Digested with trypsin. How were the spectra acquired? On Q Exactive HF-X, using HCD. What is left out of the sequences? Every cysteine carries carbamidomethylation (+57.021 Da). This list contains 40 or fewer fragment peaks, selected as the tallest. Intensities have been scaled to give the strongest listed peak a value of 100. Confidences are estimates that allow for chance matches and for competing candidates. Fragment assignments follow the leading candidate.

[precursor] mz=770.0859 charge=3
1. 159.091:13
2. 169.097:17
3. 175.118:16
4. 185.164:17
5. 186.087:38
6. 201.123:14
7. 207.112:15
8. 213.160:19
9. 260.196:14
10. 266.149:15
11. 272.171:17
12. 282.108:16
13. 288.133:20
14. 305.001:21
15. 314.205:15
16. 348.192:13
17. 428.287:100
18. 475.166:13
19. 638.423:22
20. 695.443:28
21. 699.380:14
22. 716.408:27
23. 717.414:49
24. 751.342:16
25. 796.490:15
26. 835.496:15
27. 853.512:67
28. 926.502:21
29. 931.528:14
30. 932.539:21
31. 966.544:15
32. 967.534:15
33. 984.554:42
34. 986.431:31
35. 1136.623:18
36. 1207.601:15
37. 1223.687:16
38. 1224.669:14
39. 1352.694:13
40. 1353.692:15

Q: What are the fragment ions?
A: 159.091 = W immonium, 169.097 = PA internal, 185.164 = a2, 201.123 = VT internal, 213.160 = b2, 260.196 = y2, 288.133 = TW internal, 314.205 = b3, 428.287 = y4, 638.423 = y6, 695.443 = y7, 699.380 = b6, 796.490 = y8, 835.496 = y9-H2O, 853.512 = y9, 926.502 = b9, 966.544 = y10-H2O, 967.534 = y10-NH3, 984.554 = y10, 1207.601 = b12-H2O

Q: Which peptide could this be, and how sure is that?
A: IVTWAQAGVDPSVMGTGPIPAIK (99%)

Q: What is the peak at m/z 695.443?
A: The ion at m/z 695.443 is y7, corresponding to the last 7 residues (GPIPAIK), charge 1+.

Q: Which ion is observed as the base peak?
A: The m/z 428.287 peak is y4, meaning the last 4 residues (PAIK), charge 1+.

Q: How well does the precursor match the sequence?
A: The theoretical m/z is 770.0838, which gives an error of +2.7 ppm.

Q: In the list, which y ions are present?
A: y2, y4, y6, y7, y8, y9 and y10.